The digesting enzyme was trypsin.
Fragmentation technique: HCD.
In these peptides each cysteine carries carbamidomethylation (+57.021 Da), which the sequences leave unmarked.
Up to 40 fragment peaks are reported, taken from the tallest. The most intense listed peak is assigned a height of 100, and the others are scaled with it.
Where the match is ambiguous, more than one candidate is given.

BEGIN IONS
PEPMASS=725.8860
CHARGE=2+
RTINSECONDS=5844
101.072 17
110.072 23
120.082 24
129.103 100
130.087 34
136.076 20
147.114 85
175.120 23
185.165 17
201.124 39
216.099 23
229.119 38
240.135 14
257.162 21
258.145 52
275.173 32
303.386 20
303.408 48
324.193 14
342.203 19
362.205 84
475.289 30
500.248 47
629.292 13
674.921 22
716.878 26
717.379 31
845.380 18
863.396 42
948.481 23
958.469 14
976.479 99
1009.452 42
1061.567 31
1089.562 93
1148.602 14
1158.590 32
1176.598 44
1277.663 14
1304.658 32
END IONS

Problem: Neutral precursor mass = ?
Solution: Take the m/z, subtract 1.00728, multiply what remains by 2, and you get 1449.757 Da.

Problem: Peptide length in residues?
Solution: The peptide has 12 residues.

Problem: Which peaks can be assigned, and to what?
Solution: 147.11: y1+ +K | 275.17: y2+ +Q | 362.21: y3+ +S | 475.29: y4+ +L | 500.25: b4+ | 629.29: b5+ +E | 863.40: b7+ +FS | 976.48: b8+ +L | 1089.56: b9+ +L | 1176.60: b10+ +S | 1304.66: b11+ +Q | 129.10: y1-H2O+ | 130.09: y1-NH3+ | 257.16: y2-H2O+ | 258.15: y2-NH3+ | 845.38: b7-H2O+ | 958.47: b8-H2O+ | 1158.59: b10-H2O+ | 948.48: a8+ | 1061.57: a9+ | 1148.60: a10+ | 716.88: parent-H2O++ | 201.12: int(SL) | 216.10: int(SQ) | 101.07: immonium Q | 120.08: immonium F | 717.38: parent-H2O++ isotope

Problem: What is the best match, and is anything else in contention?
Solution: {"ERVDEFSLLSQK": "99%"}